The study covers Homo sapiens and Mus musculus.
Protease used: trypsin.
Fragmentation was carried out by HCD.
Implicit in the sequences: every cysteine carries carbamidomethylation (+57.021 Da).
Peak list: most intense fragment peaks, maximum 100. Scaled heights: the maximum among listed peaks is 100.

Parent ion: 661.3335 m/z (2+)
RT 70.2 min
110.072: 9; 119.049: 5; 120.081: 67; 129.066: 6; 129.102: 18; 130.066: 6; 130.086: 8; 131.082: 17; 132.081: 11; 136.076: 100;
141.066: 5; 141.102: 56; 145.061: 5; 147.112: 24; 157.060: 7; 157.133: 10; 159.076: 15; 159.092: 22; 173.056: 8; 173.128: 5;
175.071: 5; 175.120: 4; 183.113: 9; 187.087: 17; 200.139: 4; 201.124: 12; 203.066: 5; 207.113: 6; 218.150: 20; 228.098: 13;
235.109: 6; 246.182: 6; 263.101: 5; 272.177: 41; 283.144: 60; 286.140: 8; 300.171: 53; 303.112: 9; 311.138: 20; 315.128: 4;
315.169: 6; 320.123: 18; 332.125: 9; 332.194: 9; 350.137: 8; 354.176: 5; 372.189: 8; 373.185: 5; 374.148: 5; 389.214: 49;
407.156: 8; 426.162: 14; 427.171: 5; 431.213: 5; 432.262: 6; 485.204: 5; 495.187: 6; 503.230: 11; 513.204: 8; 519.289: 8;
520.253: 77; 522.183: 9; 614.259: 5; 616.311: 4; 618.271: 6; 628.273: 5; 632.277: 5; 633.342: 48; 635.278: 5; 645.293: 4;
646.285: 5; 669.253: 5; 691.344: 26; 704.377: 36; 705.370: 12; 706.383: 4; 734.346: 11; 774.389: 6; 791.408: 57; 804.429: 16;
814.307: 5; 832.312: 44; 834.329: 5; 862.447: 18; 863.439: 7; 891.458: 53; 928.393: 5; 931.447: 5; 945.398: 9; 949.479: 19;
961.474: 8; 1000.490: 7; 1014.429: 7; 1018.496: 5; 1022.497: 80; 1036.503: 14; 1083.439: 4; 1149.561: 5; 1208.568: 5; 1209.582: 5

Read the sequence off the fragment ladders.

Neutral precursor mass: 1320.652 Da, from m/z 661.3335 at charge 2+.

y series, read from the C-terminus, beginning at water plus a proton (19.018):
y1 147.112: +128.094 = K
y2 246.182: +99.070 = V
y3 432.262: +186.080 = W
y4 519.289: +87.027 = S
y6 691.344: +172.055 = tentatively D + G, order unknown
y7 804.429: +113.085 = L/I
y8 891.458: +87.029 = S
y9 1022.497: +131.039 = M
y10 1208.568: +186.071 = W
Between the last y ion and the whole peptide (MH+): 113.09 = L/I

b ions, from the N-terminus, starting at a proton (1.007):
b2 300.171: +299.164 = tentatively L/I + W, order unknown
b3 431.213: +131.042 = M

These singly charged ions give only part of the sequence: LWMSL{172.055}SWVK. Read L as L or I.

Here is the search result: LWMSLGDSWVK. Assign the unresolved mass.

- GD: calculated 172.048, observed 172.055
The peptide's calculated mass is 1320.654 Da.

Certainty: near certain
Ion assignments:
- y1, 147.11
- y2, 246.18
- y3, 432.26
- y4, 519.29
- y6, 691.34
- y7, 804.43
- y8, 891.46
- y9, 1022.50
- y10, 1208.57
- b2, 300.17
- b3, 431.21
- y1-H2O, 129.10
- y1-NH3, 130.09
- y5-H2O, 616.31
- y9-NH3²⁺, 503.23
- a2, 272.18
- int LGD, 286.14
- int SWV, 373.19
- immonium W, 159.09
- y10 M+1, 1209.58
Another precursor seems to contribute: YFDSFGDLSSASAIMGNAK (3+, m/z 660.97): y2 218.15, b2 311.14, y3 332.19, y4 389.21, y5 520.25, y6 633.34, y7 704.38, y8 791.41, b7 832.31, y9 862.45, b8 945.40, y10 949.48